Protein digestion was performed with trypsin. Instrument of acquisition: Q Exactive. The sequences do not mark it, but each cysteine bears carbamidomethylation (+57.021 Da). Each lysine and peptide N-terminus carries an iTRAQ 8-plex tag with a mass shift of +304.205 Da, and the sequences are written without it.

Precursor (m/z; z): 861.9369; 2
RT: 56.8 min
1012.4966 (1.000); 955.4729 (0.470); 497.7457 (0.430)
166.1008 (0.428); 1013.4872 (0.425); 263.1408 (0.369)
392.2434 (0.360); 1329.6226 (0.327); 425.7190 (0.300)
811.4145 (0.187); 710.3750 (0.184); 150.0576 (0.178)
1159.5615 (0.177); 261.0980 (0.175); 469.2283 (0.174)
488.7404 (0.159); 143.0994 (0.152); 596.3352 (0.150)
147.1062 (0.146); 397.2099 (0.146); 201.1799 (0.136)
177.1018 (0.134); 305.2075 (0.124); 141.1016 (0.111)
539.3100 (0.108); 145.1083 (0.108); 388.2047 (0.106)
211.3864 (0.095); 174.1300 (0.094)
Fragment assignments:
y1 +M: 150.0576
y2 +L: 263.1408
y10: 1013.4872
b1 +S: 392.2434
b2 +F: 539.3100
b3 +G: 596.3352
b5 +GG: 710.3750
b6 +T: 811.4145
b8 +GS: 955.4729
b9 +G: 1012.4966
b10 +F: 1159.5615
b12-H2O: 1329.6226
Call: SFGGGTGSGFTSLLM
How sure: 99%
Mods: only the fixed ones
Elemental formula: C69[13C]7H119N18[15N]O24S
Mass error: -0.5 ppm
Explained intensity: 57%
Backbone bonds with an ion: 10 of 14
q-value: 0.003
Observed mass: 1721.859 Da